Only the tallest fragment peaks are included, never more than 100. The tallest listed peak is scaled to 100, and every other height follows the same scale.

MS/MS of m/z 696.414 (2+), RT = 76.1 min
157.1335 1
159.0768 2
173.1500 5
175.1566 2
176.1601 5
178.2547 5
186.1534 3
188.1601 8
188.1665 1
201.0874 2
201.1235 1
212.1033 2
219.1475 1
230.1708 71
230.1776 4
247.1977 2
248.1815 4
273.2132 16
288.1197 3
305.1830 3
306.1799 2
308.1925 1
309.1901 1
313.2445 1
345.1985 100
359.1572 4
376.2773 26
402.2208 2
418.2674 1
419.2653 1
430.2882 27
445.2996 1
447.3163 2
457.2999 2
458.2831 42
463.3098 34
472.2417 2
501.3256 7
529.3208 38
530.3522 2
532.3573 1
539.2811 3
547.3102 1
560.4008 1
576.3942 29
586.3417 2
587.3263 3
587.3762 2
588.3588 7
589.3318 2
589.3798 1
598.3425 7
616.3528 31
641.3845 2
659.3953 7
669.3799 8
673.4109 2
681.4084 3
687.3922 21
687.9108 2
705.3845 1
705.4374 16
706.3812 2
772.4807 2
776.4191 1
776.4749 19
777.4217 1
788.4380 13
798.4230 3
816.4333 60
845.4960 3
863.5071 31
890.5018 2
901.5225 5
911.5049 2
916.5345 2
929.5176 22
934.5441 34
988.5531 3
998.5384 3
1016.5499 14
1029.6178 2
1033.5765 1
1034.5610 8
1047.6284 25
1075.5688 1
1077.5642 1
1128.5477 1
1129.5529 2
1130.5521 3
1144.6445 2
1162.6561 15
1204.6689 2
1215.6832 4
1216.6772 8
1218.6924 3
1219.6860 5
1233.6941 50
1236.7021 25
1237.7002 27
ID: (+229.16)-DIASAELSK(+229.16)
Conf.: secure, 99%
Modified residues: a TMT 6/10/11-plex tag on the N-terminus and a TMT 6/10/11-plex tag on K9
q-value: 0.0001
From protein: 3-isopropylmalate dehydratase large subunit (leuC, Q24XT4)
Residues: 72-80
Species: Desulfitobacterium hafniense
Neutral mass: 1390.813 Da
Residues the ladder does not order: none
Assignments: b1 = 345.1985, cleaved tag = 230.1708, b6 = 816.4333, b2 = 458.2831, b3 = 529.3208, y2 = 463.3098, y7 = 934.5441, b4 = 616.3528, y6 = 863.5071, y3 = 576.3942, a2 = 430.2882, y1 = 376.2773, y8 = 1047.6284, b7 = 929.5176, b5 = 687.3922, y5 = 776.4749, y4 = 705.4374, b8 = 1016.5499, a6 = 788.4380, b5-H2O = 669.3799, a5 = 659.3953, a4 = 588.3588, a3 = 501.3256, b4-H2O = 598.3425, a7 = 901.5225, internal ASAE = 359.1572, y6-H2O = 845.4960, b8-H2O = 998.5384, internal SAE = 288.1197, b6-H2O = 798.4230, a8 = 988.5531, y7-H2O = 916.5345, internal AE = 201.0874, y8-H2O = 1029.6178, internal AS = 159.0768, b7-H2O = 911.5049, internal LS = 201.1235, y2-H2O = 445.2996

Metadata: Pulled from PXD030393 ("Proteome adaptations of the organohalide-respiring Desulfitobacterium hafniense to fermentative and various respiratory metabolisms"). The origin of the sample is Desulfitobacterium hafniense DCB-2. The sample: strain: DCB-2; material: cells; extract: OFF-Gel peptide fraction; fraction: 01. The enzyme used for digestion was trypsin. These are HCD spectra acquired on Orbitrap Fusion Lumos.